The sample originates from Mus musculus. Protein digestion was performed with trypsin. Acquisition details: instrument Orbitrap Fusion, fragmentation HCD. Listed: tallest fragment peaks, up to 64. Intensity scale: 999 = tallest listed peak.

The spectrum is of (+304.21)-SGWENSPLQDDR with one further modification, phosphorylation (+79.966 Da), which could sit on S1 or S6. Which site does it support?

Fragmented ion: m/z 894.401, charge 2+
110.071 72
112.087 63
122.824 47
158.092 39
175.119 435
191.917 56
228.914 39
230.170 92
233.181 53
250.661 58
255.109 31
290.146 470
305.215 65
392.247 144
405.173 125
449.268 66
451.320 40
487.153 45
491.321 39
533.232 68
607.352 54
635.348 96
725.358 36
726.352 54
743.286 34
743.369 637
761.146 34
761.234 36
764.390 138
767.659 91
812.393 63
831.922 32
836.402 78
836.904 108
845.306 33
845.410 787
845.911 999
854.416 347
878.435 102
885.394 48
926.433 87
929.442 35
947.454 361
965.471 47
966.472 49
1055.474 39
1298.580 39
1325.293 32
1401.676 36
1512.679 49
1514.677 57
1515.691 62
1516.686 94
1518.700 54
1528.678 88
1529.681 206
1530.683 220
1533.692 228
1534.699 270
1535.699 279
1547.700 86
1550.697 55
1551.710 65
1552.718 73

Placement on S6 fits b1 at 392.247, b4 at 764.390 and b5 at 878.435; placement on S1 does not. S6 bears the modification, and the peptide is (+304.21)-SGWENS(+79.97)PLQDDR.

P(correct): 0.99
Peak assignments: {"112.09": "R-NH3 immonium", "158.09": "y1-NH3", "175.12": "y1", "290.15": "y2", "305.22": "intact tag", "392.25": "b1", "405.17": "y3", "449.27": "b2", "533.23": "y4", "607.35": "a3", "635.35": "b3", "725.36": "y6-H2O", "743.37": "y6", "764.39": "b4", "812.39": "y7-H3PO4", "845.41": "p-H3PO4^2+", "845.91": "p-H3PO4^2+ isotope", "878.44": "b5", "885.39": "p-H2O^2+", "926.43": "y8-H3PO4", "947.45": "b6-H3PO4", "1055.47": "y9-H3PO4", "1298.58": "y11-H3PO4", "1515.69": "b11-H3PO4", "1516.69": "b11-H3PO4 isotope"}